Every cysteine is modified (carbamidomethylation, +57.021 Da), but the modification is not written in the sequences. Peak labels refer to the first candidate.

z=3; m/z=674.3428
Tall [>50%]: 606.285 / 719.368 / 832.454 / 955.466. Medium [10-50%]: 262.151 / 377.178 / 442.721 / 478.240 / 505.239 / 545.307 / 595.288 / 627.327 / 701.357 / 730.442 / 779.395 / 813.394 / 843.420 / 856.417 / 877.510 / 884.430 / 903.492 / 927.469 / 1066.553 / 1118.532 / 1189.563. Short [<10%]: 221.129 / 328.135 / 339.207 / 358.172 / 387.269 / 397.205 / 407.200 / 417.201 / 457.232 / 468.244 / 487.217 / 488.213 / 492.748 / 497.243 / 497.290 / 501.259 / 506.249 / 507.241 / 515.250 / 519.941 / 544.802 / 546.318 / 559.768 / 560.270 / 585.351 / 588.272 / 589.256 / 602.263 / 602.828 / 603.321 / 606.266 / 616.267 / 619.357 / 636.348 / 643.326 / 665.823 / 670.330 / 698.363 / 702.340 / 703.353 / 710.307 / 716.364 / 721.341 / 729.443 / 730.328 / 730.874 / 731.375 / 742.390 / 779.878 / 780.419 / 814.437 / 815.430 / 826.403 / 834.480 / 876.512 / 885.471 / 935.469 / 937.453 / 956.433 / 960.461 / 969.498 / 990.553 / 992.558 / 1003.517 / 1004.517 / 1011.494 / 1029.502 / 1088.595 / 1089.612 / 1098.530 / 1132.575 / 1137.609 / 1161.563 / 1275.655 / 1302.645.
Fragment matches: 262.151 is y2 +SR, 377.178 is y3 +D, 505.239 is y4 +Q, 606.285 is y5 +T, 719.368 is y6 +L, 832.454 is y7 +I, 903.492 is y8 +A, 1066.553 is y9 +Y, 627.327 is b5, 698.363 is b6 +A, 813.394 is b7 +D, 407.200 is b7++, 884.430 is b8 +A, 442.721 is b8++, 955.466 is b9 +A, 478.240 is b9++, 1118.532 is b10 +Y, 559.768 is b10++, 1189.563 is b11 +A, 595.288 is b11++, 1302.645 is b12 +I, 488.213 is y4-NH3, 588.272 is y5-H2O, 589.256 is y5-NH3, 701.357 is y6-H2O, 702.340 is y6-NH3, 814.437 is y7-H2O, 815.430 is y7-NH3, 885.471 is y8-H2O, 937.453 is b9-H2O, 927.469 is a9
Rank 1: RPEIMADAAYAILTQDSR (prob. 99%)
Modified residues: none
Chemical formula: C86H141N25O29S
Calculated monoisotopic mass: 2020.0048 Da
Precursor error: +0.9 ppm
Matched intensity: 66%
Bonds covered: 12 of 17
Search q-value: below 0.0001

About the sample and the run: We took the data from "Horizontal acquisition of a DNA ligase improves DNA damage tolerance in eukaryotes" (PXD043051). Source species: Adineta vaga. Soluble protein extraction by Dounce lysis, dialysis, FASP tryptic digestion, nanoUHPLC (C18 25 cm) on timsTOF Pro (Bruker) nanoLC-MS/MS. Recorded for this sample: material: whole animal soluble protein extract. Protein digestion was performed with trypsin. Spectrometer: timsTOF Pro.